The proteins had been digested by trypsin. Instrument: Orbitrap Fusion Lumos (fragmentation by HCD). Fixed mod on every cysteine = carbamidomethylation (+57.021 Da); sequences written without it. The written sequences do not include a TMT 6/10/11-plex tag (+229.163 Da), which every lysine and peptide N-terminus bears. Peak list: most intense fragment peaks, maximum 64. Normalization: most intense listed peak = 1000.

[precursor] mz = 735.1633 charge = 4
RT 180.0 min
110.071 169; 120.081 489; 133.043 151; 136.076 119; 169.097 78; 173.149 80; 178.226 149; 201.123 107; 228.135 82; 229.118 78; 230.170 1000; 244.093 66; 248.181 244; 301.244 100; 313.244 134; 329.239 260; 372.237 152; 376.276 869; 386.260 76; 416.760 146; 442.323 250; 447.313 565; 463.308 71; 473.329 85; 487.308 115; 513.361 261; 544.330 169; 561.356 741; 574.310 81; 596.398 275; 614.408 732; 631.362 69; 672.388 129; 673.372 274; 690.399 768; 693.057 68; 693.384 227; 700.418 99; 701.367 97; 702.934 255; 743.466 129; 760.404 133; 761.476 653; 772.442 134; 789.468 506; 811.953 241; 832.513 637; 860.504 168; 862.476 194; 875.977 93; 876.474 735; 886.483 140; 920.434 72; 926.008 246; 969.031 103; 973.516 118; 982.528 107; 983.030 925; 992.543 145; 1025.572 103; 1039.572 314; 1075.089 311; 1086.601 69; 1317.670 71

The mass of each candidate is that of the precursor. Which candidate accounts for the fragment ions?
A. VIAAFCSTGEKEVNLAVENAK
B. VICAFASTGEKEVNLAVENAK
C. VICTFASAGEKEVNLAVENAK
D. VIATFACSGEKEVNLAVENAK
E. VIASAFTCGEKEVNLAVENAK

The peptide is VIATFACSGEKEVNLAVENAK (D). Matches (b and y ions) = 16 for A, 15 for B, 15 for C, 19 for D and 16 for E.

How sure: secure, 99%
Peaks accounted for: 376.276 is y1; 447.313 is y2; 561.356 is y3; 690.399 is y4; 789.468 is y5; 860.504 is y6; 329.239 is b1; 442.323 is b2; 513.361 is b3; 614.408 is b4; 761.476 is b5; 832.513 is b6; 992.543 is b7; 811.953 is b11++; 876.474 is b12++; 926.008 is b13++; 983.030 is b14++; 1039.572 is b15++; 1075.089 is b16++; 672.388 is y4-H2O; 673.372 is y4-NH3; 772.442 is y5-NH3; 596.398 is b4-H2O; 743.466 is b5-H2O; 301.244 is a1; 201.123 is internal EV-CO; 228.135 is internal NL; 229.118 is internal EV; 244.093 is internal EN; 487.308 is internal EK; 544.330 is internal GEK; 631.362 is internal SGEK; 700.418 is internal KEVN; 120.081 is immonium F; 133.043 is immonium C(cam); 230.170 is whole tag